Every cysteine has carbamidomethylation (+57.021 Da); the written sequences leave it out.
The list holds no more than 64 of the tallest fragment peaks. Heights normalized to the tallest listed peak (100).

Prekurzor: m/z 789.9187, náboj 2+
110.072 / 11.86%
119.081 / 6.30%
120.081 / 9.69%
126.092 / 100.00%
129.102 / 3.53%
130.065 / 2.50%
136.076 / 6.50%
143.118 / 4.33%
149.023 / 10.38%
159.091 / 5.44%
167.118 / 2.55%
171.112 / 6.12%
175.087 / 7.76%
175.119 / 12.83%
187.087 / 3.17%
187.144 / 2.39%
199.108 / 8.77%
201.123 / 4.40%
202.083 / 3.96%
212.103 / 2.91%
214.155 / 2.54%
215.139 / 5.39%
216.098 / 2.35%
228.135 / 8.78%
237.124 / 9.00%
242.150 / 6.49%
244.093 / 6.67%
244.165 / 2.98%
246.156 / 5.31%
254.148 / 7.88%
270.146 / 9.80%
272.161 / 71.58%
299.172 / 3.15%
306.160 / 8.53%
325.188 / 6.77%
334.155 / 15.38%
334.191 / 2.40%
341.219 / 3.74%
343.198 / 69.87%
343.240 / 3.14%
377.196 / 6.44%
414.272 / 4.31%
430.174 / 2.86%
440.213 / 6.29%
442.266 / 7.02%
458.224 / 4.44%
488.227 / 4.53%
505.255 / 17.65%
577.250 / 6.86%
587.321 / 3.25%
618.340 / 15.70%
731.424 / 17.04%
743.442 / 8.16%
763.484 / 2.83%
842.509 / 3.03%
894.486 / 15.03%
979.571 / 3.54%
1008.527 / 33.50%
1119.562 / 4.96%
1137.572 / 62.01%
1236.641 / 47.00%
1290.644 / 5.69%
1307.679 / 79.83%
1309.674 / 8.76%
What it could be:
#1 [Acetyl]-TKAVENYLIQMAR (0.80)
#2 TK[Acetyl]AVENYLIQMAR (0.10)
The peaks do not settle the modification site.
Protein match: Programmed cell death protein 5 (Pdcd5, P56812); Protein's organism: Mus musculus; Precursor neutral mass: 1577.823 Da
Marked peaks for the first candidate: 136.076 is immonium Y | 143.118 is int. AV-28 | 171.112 is int. AV | 175.119 is y1 | 214.155 is int. IQ-28 | 216.098 is int. EN-28 | 242.150 is int. IQ | 244.093 is int. EN | 244.165 is a2 | 246.156 is y2 | 254.148 is b2-18 | 272.161 is b2 | 325.188 is b3-18 | 343.198 is b3 | 377.196 is y3 | 414.272 is a4 | 442.266 is b4 | 488.227 is y4-17 | 505.255 is y4 | 618.340 is y5 | 731.424 is y6 | 894.486 is y7 | 1008.527 is y8 | 1119.562 is y9-18 | 1137.572 is y9 | 1236.641 is y10 | 1290.644 is y11-17 | 1307.679 is y11

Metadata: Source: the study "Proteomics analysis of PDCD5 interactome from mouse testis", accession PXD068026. Organism(s): Mus musculus. The sample: material: testis; genotype: wild type; extract: PDCD5 immunoprecipitate. Enzymatic digestion was performed using trypsin. The instrument was Q Exactive Plus. Fragments with a clear isotope pattern were recalculated as singly charged ions.